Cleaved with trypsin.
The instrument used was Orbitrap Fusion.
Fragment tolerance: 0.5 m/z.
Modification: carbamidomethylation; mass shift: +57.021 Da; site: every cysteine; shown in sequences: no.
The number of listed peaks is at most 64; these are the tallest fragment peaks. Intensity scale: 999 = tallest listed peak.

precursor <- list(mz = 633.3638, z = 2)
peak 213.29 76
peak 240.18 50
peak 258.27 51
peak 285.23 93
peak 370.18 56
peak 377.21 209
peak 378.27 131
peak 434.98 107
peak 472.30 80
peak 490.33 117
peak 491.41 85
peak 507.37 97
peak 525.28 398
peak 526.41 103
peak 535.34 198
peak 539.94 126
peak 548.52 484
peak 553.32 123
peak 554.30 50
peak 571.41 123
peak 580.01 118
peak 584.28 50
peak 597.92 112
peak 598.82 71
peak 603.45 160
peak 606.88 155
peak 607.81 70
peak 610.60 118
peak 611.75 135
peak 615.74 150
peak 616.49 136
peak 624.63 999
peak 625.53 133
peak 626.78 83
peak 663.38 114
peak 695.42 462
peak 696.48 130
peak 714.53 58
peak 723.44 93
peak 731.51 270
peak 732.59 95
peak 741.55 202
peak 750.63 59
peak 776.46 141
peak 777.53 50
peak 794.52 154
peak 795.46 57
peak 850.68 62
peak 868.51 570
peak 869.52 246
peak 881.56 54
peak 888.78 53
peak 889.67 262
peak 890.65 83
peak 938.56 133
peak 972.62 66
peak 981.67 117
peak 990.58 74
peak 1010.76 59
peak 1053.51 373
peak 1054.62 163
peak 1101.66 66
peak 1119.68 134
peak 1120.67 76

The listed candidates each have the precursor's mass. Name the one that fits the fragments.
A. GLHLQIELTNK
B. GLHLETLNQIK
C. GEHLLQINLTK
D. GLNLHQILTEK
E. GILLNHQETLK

The answer is GLNLHQILTEK, option D.

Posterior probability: 99%
Fragment ions: 624.63 = parent-H2O 2+ | 868.51 = y7 | 548.52 = y9 2+ | 731.51 = y6 | 889.67 = b8 | 869.52 = y7 isotope | 377.21 = y3 | 535.34 = b5 | 603.45 = y5 | 776.46 = b7 | 1119.68 = b10 | 490.33 = y4 | 981.67 = y8 | 663.38 = b6 | 434.98 = y7 2+ | 507.37 = a5 | 732.59 = y6 isotope | 285.23 = b3 | 890.65 = b8 isotope | 472.30 = y4-H2O | 1120.67 = b10 isotope | 990.58 = b9 | 1101.66 = b10-H2O | 972.62 = b9-H2O | 714.53 = y6-NH3 | 370.18 = a4 | 258.27 = y2-H2O | 777.53 = b7 isotope